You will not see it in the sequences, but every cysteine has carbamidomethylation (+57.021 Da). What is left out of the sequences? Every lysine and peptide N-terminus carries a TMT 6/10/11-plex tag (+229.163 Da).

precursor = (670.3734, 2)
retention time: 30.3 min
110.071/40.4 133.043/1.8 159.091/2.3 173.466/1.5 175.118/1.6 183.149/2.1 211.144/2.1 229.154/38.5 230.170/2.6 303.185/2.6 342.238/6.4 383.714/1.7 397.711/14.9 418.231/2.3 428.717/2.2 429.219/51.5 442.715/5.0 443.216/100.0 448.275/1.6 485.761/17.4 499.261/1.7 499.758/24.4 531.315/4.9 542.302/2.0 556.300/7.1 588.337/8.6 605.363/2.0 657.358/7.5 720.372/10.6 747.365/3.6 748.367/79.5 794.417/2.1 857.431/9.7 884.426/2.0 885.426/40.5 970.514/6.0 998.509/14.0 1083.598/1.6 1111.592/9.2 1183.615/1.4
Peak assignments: {"y2 +PL": 229.154, "y3 +L": 342.238, "b2 +GM": 418.231, "b3 +L": 531.315, "b4 +G": 588.337, "b5 +C": 748.367, "b6 +H": 885.426, "b6^2+": 443.216, "b7 +I": 998.509, "b7^2+": 499.758, "b8 +L": 1111.592, "b8^2+": 556.300, "y2-H2O": 211.144, "a5": 720.372, "a6": 857.431, "a7": 970.514, "a8": 1083.598, "H immonium": 110.071, "C(cam) immonium": 133.043, "intact tag": 230.170}
Peptide call: GMLGCHILPL
Confidence in the match: very high, 99%
Next best: none
Mods: only the fixed ones | Monoisotopic mass: 1338.7355 Da | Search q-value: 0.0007 | From protein: Probable 26S proteasome regulatory subunit p27 (CTHT_0053980, G0SBL2) | Species: Chaetomium thermophilum | Residues the ladder does not order: G1-M2, P9-L10

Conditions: The material is from Thermochaetoides thermophila. Experimental condition: strain: CGMCC 3.17990; material: mycelium; medium: CCM medium; time: 3 days growth; temperature: 30, 50 and 55 °C mixed in one TMT set; fraction: 5. Proteins were proteolysed with trypsin. Fragmentation by HCD; spectra measured on Q Exactive Plus.